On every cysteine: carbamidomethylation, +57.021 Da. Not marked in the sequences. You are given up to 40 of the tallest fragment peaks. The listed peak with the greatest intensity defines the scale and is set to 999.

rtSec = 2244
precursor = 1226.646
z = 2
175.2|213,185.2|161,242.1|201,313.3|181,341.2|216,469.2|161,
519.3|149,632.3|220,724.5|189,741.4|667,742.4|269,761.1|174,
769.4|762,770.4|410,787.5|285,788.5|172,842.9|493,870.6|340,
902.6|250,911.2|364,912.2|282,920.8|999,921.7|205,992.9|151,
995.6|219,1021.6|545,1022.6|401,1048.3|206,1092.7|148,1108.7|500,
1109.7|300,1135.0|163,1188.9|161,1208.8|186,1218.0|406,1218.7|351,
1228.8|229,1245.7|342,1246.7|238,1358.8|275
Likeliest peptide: LAGVQYHPEVLHSPHGQQVLSR
Confidence: confident
Modified residues: none
Molecular formula: C109H170N34O31
Bonds covered: 13 of 21
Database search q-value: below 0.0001
Source protein: GMP synthase [glutamine-hydrolyzing] (guaA, A0QSV0)
Location: 165-186
Organism: Mycolicibacterium smegmatis
Precursor neutral mass: 2451.277 Da
Residues the ladder does not order: L1-A2, P8-E9, P14-H15, G16-S21
Fragment matches:
m/z 175.2: y1
m/z 787.5: y7
m/z 1021.6: y9
m/z 1108.7: y10
m/z 1245.7: y11
m/z 1358.8: y12
m/z 842.9: y15++
m/z 911.2: y16++
m/z 992.9: y17++
m/z 185.2: b2
m/z 242.1: b3
m/z 341.2: b4
m/z 469.2: b5
m/z 632.3: b6
m/z 769.4: b7
m/z 995.6: b9
m/z 313.3: a4
m/z 741.4: a7
m/z 1218.0: parent-H2O++
m/z 770.4: b7 isotope
m/z 788.5: y7 isotope
m/z 1022.6: y9 isotope
m/z 1109.7: y10 isotope
m/z 1246.7: y11 isotope

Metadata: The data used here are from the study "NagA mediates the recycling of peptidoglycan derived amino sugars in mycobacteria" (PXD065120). Species sampled: Mycolicibacterium smegmatis. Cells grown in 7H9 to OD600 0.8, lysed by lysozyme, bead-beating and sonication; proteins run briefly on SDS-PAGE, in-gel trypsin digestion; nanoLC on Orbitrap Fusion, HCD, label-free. Sample details: material: whole cells; medium: Middlebrook 7H9; time: mid-exponential phase (OD600 0.8); genotype: wild type. The digestion used trypsin. Spectrometer: Orbitrap Fusion. The fragment scans are low resolution (about ±0.5 m/z).